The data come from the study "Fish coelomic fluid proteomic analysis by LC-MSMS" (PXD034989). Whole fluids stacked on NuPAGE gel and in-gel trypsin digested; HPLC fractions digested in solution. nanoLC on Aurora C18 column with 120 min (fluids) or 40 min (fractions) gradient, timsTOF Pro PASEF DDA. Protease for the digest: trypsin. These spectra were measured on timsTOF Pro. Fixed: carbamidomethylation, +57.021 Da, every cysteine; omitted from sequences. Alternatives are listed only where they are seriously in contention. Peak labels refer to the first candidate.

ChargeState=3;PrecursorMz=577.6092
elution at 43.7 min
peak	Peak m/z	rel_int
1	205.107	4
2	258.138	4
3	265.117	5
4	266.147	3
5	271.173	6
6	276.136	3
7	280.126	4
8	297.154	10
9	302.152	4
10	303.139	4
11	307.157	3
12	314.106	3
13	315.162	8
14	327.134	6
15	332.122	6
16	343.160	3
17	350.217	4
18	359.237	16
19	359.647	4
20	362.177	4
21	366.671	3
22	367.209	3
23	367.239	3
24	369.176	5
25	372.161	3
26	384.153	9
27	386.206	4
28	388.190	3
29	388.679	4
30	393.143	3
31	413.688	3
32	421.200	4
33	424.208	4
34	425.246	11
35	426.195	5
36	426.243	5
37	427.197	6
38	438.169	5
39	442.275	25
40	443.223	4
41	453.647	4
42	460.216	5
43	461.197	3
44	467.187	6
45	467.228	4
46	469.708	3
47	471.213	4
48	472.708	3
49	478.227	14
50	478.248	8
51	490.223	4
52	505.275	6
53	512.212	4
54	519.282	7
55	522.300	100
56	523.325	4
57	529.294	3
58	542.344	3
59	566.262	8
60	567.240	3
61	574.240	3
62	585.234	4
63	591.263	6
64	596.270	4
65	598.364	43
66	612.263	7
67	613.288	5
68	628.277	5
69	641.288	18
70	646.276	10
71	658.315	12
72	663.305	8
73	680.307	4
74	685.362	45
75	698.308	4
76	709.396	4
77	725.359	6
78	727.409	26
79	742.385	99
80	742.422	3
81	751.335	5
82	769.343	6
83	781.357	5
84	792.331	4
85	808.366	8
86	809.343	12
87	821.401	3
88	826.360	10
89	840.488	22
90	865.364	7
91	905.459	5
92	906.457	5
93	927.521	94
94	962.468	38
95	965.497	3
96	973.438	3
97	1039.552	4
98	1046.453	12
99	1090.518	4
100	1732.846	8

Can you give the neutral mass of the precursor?
Mass (neutral) 1729.806 Da, computed as (m/z − 1.00728) × 3.

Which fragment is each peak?
- 271.17: y2-NH3
- 297.15: b3-H2O
- 315.16: b3
- 327.13: int(YY)
- 359.24: y3
- 384.15: int(YGY)
- 413.69: b7^2+
- 460.22: b4-H2O
- 461.20: b4-NH3
- 478.23: b4
- 505.28: y4-NH3
- 512.21: int(YYQG)
- 522.30: y4
- 641.29: b5
- 685.36: y5
- 725.36: y6-NH3
- 742.39: y6
- 751.34: b6-H2O
- 769.34: b6
- 808.37: b7-H2O
- 809.34: b7-NH3
- 826.36: b7
- 962.47: y8
- 1046.45: b9
- 1090.52: y9

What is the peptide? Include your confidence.
GKEYYQGYGYYAIR
Probability: 0.99

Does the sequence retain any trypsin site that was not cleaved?
1 missed, following K2.

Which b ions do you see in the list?
b3, b4, b5, b6, b7 and b9.

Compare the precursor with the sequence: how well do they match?
The deviation from the calculated m/z of 577.6106 is -2.5 ppm.

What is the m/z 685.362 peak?
The ion observed at m/z 685.362 is y5. It represents the last 5 residues (YYAIR), charge 1+.